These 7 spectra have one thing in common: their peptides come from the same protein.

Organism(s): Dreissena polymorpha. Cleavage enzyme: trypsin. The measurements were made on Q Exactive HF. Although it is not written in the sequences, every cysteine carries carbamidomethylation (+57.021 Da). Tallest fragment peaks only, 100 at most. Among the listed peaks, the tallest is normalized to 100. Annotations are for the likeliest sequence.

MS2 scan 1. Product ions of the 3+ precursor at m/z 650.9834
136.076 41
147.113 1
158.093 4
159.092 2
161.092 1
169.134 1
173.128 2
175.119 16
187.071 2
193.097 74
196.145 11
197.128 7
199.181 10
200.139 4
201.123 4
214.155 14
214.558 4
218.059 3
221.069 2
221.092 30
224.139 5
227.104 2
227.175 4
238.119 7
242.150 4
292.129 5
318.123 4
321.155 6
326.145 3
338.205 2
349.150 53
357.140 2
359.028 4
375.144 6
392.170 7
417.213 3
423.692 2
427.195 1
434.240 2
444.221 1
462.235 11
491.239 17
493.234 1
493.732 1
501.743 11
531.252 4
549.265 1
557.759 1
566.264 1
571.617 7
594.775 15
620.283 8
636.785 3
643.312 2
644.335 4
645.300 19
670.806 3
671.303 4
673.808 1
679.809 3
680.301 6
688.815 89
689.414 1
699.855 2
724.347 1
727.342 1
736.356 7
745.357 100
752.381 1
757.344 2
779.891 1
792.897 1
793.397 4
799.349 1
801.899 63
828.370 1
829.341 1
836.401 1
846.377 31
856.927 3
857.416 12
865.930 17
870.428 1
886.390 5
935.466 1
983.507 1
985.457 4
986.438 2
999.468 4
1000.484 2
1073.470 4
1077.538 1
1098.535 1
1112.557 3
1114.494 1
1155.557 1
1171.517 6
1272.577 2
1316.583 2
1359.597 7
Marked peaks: [(175.12, "y1"), (392.17, "y3"), (491.24, "y4"), (620.28, "y5"), (846.38, "y7"), (423.69, "y7²⁺"), (501.74, "y8²⁺"), (566.26, "y9²⁺"), (594.78, "y10²⁺"), (645.30, "y11²⁺"), (688.82, "y12²⁺"), (745.36, "y13²⁺"), (801.90, "y14²⁺"), (865.93, "y15²⁺"), (221.09, "b2"), (349.15, "b3"), (462.24, "b4"), (158.09, "y1-NH3"), (318.12, "y2-NH3"), (375.14, "y3-NH3"), (828.37, "y7-H2O"), (985.46, "y8-NH3"), (493.23, "y8-NH3²⁺"), (1114.49, "y9-NH3"), (1171.52, "y10-NH3"), (636.79, "y11-NH3²⁺"), (1359.60, "y12-NH3"), (679.81, "y12-H2O²⁺"), (680.30, "y12-NH3²⁺"), (736.36, "y13-H2O²⁺"), (792.90, "y14-H2O²⁺"), (856.93, "y15-H2O²⁺"), (857.42, "y15-NH3²⁺"), (444.22, "b4-H2O"), (644.34, "b6-H2O"), (193.10, "a2"), (321.16, "a3"), (434.24, "a4"), (173.13, "int IS-CO"), (187.07, "int GE"), (199.18, "int II-CO"), (201.12, "int IS"), (214.16, "int QI-CO"), (218.06, "int GC"), (227.10, "int PE"), (227.18, "int II"), (242.15, "int QI"), (292.13, "int YQ"), (136.08, "immonium Y"), (493.73, "y8-NH3²⁺ iso1")]
Likeliest peptide: GYQIISTGERPEEVGCR, probability 99%

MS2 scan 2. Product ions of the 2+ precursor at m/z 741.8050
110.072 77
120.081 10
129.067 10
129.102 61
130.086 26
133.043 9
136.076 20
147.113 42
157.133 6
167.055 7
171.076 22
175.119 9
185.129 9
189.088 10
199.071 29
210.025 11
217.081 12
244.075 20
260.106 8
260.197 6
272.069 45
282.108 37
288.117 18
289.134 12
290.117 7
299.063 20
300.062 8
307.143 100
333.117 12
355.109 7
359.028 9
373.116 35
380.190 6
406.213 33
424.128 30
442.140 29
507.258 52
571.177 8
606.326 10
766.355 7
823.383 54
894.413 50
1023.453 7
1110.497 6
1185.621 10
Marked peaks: [(147.11, "y1"), (307.14, "y2"), (406.21, "y3"), (507.26, "y4"), (606.33, "y5"), (766.36, "y6"), (823.38, "y7"), (894.41, "y8"), (1023.45, "y9"), (1110.50, "y10"), (272.07, "b2"), (373.12, "b3"), (129.10, "y1-H2O"), (130.09, "y1-NH3"), (289.13, "y2-H2O"), (290.12, "y2-NH3"), (355.11, "b3-H2O"), (442.14, "b4-H2O"), (571.18, "b5-H2O"), (244.08, "a2"), (129.07, "int AG"), (171.08, "int TS-H2O"), (189.09, "int TS"), (199.07, "int SE-H2O"), (217.08, "int SE"), (260.11, "int CV"), (288.12, "int SEA"), (133.04, "immonium C(cam)")]
Likeliest peptide: [Gln->pyro-Glu]-QCTSEAGCVTVCK, probability 99%

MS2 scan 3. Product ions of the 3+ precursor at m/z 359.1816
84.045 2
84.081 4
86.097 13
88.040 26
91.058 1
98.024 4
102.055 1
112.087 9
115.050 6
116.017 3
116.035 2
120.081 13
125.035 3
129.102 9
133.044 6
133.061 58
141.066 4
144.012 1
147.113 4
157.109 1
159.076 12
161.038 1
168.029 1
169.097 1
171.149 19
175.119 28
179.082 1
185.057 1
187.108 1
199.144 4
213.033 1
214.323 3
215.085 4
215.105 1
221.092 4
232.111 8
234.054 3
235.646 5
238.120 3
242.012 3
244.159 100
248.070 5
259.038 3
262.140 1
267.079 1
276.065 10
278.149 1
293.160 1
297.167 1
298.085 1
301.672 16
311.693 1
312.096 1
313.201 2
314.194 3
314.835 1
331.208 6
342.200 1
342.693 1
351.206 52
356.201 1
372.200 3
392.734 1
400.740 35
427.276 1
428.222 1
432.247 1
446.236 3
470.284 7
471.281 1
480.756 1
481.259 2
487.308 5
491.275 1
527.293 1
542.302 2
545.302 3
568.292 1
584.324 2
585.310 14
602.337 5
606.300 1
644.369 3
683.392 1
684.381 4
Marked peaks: [(175.12, "y1"), (487.31, "y4"), (244.16, "y4²⁺"), (602.34, "y5"), (301.67, "y5²⁺"), (351.21, "y6²⁺"), (400.74, "y7²⁺"), (480.76, "y8²⁺"), (276.07, "b2"), (157.11, "y1-H2O"), (314.19, "y2-NH3"), (470.28, "y4-NH3"), (235.65, "y4-NH3²⁺"), (584.32, "y5-H2O"), (585.31, "y5-NH3"), (293.16, "y5-NH3²⁺"), (683.39, "y6-H2O"), (684.38, "y6-NH3"), (342.20, "y6-H2O²⁺"), (342.69, "y6-NH3²⁺"), (88.04, "a1"), (248.07, "a2"), (171.15, "int VV-CO"), (187.11, "int VD-CO"), (199.14, "int VV"), (215.11, "int VD"), (428.22, "int DGVR"), (112.09, "immonium R-NH3"), (133.04, "immonium C(cam)")]
Likeliest peptide: DCVVDGVRR, probability 99%

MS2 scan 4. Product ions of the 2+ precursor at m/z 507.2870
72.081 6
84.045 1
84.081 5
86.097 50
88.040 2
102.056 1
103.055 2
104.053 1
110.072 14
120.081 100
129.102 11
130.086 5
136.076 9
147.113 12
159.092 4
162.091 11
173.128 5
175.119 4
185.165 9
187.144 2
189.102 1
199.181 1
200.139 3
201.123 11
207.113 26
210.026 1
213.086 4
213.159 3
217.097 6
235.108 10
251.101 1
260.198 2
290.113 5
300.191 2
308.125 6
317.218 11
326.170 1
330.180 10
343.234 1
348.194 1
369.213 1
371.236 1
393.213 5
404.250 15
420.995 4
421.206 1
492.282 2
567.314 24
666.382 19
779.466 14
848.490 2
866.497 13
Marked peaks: [(147.11, "y1"), (260.20, "y2"), (317.22, "y3"), (404.25, "y4"), (567.31, "y5"), (666.38, "y6"), (779.47, "y7"), (866.50, "y8"), (235.11, "b2"), (348.19, "b3"), (129.10, "y1-H2O"), (130.09, "y1-NH3"), (300.19, "y3-NH3"), (848.49, "y8-H2O"), (217.10, "b2-H2O"), (330.18, "b3-H2O"), (207.11, "a2"), (173.13, "int SL-CO"), (185.17, "int LV-CO"), (201.12, "int SL"), (213.16, "int LV"), (251.10, "int YS"), (290.11, "int YSG-H2O"), (308.13, "int YSG"), (421.21, "int YSGL"), (72.08, "immonium V"), (84.08, "immonium K-NH3"), (86.10, "immonium L/I"), (120.08, "immonium F"), (136.08, "immonium Y")]
Likeliest peptide: FSLVYSGLK, probability 99%

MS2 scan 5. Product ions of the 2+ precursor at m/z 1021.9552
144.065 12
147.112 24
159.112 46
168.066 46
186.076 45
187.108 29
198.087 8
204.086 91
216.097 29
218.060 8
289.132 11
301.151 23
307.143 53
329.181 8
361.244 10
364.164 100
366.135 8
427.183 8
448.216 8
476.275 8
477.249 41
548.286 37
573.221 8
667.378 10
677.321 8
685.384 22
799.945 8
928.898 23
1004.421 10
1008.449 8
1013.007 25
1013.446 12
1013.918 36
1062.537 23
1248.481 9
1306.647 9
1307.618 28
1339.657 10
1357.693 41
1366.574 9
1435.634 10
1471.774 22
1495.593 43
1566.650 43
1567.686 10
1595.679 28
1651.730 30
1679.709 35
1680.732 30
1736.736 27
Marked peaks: [(147.11, "y1"), (307.14, "y2"), (364.16, "y3"), (477.25, "y4"), (548.29, "y5"), (677.32, "y6"), (1062.54, "y9"), (1435.63, "y12"), (1595.68, "y13"), (928.90, "y15²⁺"), (187.11, "b2"), (301.15, "b3"), (448.22, "b4"), (1366.57, "b11"), (1495.59, "b12"), (1566.65, "b13"), (1736.74, "b15"), (289.13, "y2-H2O"), (1248.48, "b10-NH3"), (159.11, "a2"), (1013.45, "prec-NH3²⁺"), (218.06, "int GC")]
Likeliest peptide: SVNFCEEDRQTEALGCK, probability 90%

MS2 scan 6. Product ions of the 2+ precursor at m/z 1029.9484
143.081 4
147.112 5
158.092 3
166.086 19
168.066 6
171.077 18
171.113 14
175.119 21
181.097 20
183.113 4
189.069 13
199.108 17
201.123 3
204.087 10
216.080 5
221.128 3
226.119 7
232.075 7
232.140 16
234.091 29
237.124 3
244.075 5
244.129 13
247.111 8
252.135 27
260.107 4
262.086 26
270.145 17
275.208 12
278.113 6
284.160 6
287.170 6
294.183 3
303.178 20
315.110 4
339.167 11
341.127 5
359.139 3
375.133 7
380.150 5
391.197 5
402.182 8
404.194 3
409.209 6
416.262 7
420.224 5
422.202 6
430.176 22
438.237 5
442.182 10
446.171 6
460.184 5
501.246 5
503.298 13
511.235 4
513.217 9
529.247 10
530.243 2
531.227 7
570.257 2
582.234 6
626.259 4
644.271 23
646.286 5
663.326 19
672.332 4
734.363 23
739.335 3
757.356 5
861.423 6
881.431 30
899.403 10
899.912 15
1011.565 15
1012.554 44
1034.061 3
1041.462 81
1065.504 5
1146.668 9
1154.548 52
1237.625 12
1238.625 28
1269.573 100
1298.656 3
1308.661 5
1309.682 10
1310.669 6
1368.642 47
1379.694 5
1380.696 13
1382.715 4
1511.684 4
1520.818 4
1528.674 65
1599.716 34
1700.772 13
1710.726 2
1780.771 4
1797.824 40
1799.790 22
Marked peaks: [(175.12, "y1"), (232.14, "y2"), (303.18, "y3"), (416.26, "y4"), (503.30, "y5"), (663.33, "y6"), (734.36, "y7"), (881.43, "y8"), (1041.46, "y9"), (1154.55, "y10"), (1269.57, "y11"), (1368.64, "y12"), (1528.67, "y13"), (1599.72, "y14"), (1700.77, "y15"), (1797.82, "y16"), (899.40, "y16²⁺"), (262.09, "b2"), (359.14, "b3"), (460.18, "b4"), (531.23, "b5"), (158.09, "y1-NH3"), (1780.77, "y16-NH3"), (244.08, "b2-H2O"), (341.13, "b3-H2O"), (513.22, "b5-H2O"), (234.09, "a2"), (171.11, "int TP-CO"), (181.10, "int TP-H2O"), (183.11, "int SI-H2O"), (199.11, "int TP"), (201.12, "int SI"), (232.08, "int AC"), (252.14, "int PTA-H2O"), (260.11, "int CV"), (270.15, "int PTA"), (375.13, "int CVD"), (430.18, "int PTAC"), (446.17, "int ACVD"), (529.25, "int PTACV"), (644.27, "int PTACVD"), (899.91, "y16²⁺ iso1")]
Likeliest peptide: CTPTACVDICFACSIAGR, probability 99%

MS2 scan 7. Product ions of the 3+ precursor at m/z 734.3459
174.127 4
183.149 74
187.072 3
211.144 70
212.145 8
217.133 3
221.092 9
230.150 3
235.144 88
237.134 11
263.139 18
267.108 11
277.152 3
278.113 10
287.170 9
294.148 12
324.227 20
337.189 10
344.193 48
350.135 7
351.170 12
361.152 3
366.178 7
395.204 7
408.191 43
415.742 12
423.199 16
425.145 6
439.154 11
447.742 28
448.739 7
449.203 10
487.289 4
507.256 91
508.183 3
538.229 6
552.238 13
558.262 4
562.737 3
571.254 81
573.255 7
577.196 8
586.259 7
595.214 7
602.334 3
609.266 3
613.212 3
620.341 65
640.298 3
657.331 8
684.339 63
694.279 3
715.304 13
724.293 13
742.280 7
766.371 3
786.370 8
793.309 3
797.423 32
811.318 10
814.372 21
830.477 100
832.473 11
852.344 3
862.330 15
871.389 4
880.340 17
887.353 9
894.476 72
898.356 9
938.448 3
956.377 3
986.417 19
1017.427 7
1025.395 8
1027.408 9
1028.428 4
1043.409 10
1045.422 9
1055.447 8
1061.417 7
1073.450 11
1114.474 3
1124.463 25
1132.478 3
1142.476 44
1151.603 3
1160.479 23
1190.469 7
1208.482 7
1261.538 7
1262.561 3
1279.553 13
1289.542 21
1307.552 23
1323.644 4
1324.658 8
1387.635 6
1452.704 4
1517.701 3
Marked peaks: [(294.15, "y2"), (351.17, "y3"), (408.19, "y4"), (571.25, "y5"), (684.34, "y6"), (797.42, "y7"), (894.48, "y8"), (447.74, "y8²⁺"), (263.14, "b2"), (449.20, "b4"), (814.37, "b7"), (871.39, "b8"), (986.42, "b9"), (1073.45, "b10"), (1160.48, "b11"), (1307.55, "b12"), (1517.70, "b14"), (230.15, "y2-CH4SO"), (287.17, "y3-CH4SO"), (344.19, "y4-CH4SO"), (507.26, "y5-CH4SO"), (620.34, "y6-CH4SO"), (830.48, "y8-CH4SO"), (415.74, "y8-CH4SO²⁺"), (1151.60, "y11-CH4SO"), (1452.70, "y14-CH4SO"), (1055.45, "b10-H2O"), (1142.48, "b11-H2O"), (1289.54, "b12-H2O"), (235.14, "a2"), (1279.55, "a12"), (278.11, "int YGG"), (324.23, "int PLI"), (350.14, "int YGE"), (366.18, "int EVH"), (423.20, "int GEVH"), (425.15, "int YGGM[Oxidation]"), (439.15, "int HEGD"), (487.29, "int PLIY")]
Likeliest peptide: VYGEVHEGDSSFPLIYGGM[Oxidation]K, probability 99%

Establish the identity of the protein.
Uncharacterized protein (DPMN_031324, A0A9D4RH80).